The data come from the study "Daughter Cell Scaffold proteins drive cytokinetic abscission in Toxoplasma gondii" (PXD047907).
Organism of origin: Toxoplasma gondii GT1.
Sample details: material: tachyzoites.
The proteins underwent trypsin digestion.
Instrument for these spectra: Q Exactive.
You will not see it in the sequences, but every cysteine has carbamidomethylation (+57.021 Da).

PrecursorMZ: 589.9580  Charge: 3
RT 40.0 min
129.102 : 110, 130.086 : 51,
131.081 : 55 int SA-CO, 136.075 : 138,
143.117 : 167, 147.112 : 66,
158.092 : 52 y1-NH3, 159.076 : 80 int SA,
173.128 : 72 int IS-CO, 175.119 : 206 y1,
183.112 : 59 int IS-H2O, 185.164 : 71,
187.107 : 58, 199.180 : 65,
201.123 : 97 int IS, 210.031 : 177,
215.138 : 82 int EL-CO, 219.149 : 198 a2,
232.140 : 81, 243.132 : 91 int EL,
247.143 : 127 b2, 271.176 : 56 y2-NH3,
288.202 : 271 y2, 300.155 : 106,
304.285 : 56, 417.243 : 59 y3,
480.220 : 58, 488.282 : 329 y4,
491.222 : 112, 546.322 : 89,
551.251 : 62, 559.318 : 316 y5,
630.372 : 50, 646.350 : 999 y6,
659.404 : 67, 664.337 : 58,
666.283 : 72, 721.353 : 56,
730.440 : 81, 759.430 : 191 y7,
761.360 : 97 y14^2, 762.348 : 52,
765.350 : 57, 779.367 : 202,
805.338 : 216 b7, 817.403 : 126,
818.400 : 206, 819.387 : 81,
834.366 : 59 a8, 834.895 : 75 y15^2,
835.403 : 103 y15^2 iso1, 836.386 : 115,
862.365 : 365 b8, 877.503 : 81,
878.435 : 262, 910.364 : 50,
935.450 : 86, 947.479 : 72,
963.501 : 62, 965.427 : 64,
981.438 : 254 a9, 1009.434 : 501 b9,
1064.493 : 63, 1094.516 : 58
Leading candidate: VFDRDGN[Deamidated]GFISAAELR (95%)
Modifications: deamidation on N7
Molecular formula: C77H118N22O26
Cleavages seen: 11 of 15
Measured neutral mass: 1766.852 Da
Order taken from the database: D3-N7